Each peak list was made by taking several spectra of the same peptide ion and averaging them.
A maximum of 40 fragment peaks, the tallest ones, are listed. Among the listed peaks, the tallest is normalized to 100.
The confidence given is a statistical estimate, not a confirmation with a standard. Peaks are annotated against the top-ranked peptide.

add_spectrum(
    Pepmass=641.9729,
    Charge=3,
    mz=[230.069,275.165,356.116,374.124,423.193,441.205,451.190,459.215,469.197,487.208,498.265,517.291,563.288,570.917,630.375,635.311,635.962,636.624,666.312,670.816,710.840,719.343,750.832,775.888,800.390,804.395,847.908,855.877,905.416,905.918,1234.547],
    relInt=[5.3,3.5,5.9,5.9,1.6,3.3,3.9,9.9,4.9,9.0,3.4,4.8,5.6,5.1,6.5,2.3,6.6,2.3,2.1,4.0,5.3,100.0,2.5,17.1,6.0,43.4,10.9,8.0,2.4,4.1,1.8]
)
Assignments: 275.165 y(3) +AGK, 517.291 y(5) +IE, 630.375 y(6) +L, 670.816 y(12)^2, 719.343 y(13)^2 +P, 775.888 y(14)^2 +L, 804.395 y(15)^2 +G, 847.908 y(16)^2 +S, 905.416 y(17)^2 +D, 374.124 b(5), 487.208 b(6) +L, 469.197 b(10)^2, 356.116 b(5)-H2O, 459.215 a(6), 635.962 precursor-H2O^3, 451.190 int. PTDH, 905.918 y(17)^2 13C
Sequences that fit: {"GGDSGLPTDHNNELIEAGK": "99%"}
PTMs: none; Monoisotopic mass: 1922.8970 Da; Explained intensity: 82%; Backbone bonds with an ion: 10 of 18

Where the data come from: The sample comes from Zea mays. Frag. method: CID.